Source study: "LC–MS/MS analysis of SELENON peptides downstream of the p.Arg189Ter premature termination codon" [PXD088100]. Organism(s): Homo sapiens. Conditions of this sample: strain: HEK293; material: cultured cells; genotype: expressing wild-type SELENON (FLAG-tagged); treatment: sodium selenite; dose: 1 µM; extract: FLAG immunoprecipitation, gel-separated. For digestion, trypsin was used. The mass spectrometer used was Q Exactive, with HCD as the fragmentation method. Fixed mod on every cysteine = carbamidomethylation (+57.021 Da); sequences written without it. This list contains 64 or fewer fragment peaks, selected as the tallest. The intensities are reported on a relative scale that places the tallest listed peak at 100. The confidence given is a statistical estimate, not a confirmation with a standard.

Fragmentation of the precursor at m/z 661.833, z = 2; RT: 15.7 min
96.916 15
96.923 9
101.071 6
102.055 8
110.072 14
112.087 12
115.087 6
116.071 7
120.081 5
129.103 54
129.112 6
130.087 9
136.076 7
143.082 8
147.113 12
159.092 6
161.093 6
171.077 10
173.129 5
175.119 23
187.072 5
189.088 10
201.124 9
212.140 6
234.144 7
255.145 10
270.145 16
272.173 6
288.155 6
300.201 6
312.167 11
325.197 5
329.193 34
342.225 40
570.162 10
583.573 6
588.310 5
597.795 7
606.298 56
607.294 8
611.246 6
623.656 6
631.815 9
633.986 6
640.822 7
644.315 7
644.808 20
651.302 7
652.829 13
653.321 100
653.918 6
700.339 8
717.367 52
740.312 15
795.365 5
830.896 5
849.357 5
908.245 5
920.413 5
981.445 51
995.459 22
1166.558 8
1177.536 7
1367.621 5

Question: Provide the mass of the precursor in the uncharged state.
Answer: With 1.00728 as the proton mass, (m/z − 1.00728) × 2 = 1321.651 Da.

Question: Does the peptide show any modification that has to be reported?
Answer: Negative.

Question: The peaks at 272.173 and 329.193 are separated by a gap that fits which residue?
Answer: For a gap of 57.020, the match is glycine (G), with residue mass 57.021.

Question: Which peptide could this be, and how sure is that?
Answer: KGRPYDYNGPR (confidence 0.99)

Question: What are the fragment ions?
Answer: [(175.119, "y1"), (272.173, "y2"), (329.193, "y3"), (606.298, "y5"), (981.445, "y8"), (597.795, "y10^2+"), (342.225, "b3"), (717.367, "b6"), (255.145, "y2-NH3"), (312.167, "y3-NH3"), (1177.536, "y10-NH3"), (325.197, "b3-NH3"), (700.339, "b6-NH3"), (652.829, "prec-H2O^2+"), (653.321, "prec-NH3^2+"), (112.087, "imm(R-NH3)"), (136.076, "imm(Y)")]

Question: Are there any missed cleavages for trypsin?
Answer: Total missed: 1 (after K1).

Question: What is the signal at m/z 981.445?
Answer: What appears at m/z 981.445 is y8, namely the last 8 residues (PYDYNGPR), charge 1+.

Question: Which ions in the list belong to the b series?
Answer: b3 and b6.